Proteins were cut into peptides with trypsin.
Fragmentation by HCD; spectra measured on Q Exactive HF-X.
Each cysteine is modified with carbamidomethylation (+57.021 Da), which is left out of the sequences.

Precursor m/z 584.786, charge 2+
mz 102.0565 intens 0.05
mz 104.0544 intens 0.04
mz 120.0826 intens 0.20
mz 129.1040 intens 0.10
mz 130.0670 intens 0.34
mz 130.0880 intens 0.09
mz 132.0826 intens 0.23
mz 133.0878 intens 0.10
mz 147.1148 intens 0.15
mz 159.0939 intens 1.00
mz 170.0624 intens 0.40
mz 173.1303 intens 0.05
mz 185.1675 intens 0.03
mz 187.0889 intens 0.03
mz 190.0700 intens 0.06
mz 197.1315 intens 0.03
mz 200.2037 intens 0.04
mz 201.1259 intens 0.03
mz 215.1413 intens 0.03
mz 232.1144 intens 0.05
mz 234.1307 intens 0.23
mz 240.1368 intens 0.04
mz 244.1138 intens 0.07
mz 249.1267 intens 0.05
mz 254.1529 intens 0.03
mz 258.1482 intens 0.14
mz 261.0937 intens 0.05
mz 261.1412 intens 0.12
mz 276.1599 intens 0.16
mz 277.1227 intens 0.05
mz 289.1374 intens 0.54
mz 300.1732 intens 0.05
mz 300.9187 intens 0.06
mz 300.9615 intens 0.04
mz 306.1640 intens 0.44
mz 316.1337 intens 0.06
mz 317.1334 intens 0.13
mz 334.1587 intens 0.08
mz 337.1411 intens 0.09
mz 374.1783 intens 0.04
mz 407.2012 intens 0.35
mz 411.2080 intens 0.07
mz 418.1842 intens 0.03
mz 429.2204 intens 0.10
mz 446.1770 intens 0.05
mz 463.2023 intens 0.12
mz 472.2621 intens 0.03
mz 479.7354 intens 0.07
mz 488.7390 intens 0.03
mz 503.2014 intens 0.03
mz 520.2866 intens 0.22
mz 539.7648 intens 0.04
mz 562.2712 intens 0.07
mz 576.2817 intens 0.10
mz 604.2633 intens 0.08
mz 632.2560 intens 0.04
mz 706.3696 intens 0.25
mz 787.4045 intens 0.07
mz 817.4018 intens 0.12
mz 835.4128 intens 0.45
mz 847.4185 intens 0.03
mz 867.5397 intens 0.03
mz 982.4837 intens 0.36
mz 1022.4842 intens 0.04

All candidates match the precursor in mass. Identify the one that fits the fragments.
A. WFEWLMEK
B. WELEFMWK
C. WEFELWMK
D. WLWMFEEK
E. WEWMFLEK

Answer: A (WFEWLMEK). Matched b and y ion counts: 9 for A, 4 for B, 5 for C, 4 for D and 4 for E.

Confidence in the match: secure, 99%
Identified fragments:
- imm(E), 102.0565
- imm(M), 104.0544
- imm(F), 120.0826
- y1-H2O, 129.1040
- y1-NH3, 130.0880
- y1, 147.1148
- imm(W), 159.0939
- int FE-CO, 249.1267
- y2-H2O, 258.1482
- int ME, 261.0937
- y2, 276.1599
- int FE, 277.1227
- int WL, 300.1732
- a2, 306.1640
- int EW, 316.1337
- b2, 334.1587
- int LME, 374.1783
- y3, 407.2012
- int EWL-H2O, 411.2080
- int EWL, 429.2204
- b3, 463.2023
- y4, 520.2866
- y5, 706.3696
- y6-H2O, 817.4018
- y6, 835.4128
- y7, 982.4837